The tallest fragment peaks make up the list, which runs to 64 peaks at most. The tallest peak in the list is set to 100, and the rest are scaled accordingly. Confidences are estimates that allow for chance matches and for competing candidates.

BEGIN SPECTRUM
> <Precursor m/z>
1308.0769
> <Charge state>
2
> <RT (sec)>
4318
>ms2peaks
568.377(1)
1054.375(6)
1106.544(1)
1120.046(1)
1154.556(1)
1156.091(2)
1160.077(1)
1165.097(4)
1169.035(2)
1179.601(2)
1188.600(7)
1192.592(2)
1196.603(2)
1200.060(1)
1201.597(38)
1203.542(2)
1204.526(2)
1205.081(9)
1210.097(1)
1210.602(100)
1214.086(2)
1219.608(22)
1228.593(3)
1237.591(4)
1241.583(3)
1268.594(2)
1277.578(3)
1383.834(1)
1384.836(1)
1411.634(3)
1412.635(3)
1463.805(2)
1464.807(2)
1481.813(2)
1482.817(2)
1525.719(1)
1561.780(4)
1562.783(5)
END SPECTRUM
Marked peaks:
y10	1054.375
y11 +K(tmt)	1411.634
b7	1204.526
b8 +K(tmt)	1561.780
b3-H3PO4	568.377
b7-H3PO4	1106.544
b8-H3PO4	1463.805
y11 isotope	1412.635
b8-H3PO4 isotope	1464.807
b8 isotope	1562.783
Possible identities:
* (tmt)-RLS(ph)S(ph)EEIK(tmt)PAGC(cam)C(cam)SAAC(cam)T: 60%
* another sequence or form: 40%

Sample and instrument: Sample from Plasmodium falciparum 3D7. Recorded for this sample: strain: 3D7 DiCre PP7-HA:loxP; material: schizonts (saponin-lysed parasite pellet); medium: RPMI 1640 with Albumax II in human erythrocytes; extract: SMOAC phosphopeptide enrichment, basic reversed-phase fractionation; tmt channels: vehicle (DMSO) vs rapamycin-induced PP7 disruption, 5 each; fraction: fraction 4. For digestion, trypsin was used. The peptide ions were fragmented by CID; the mass spectrometer was Orbitrap Eclipse.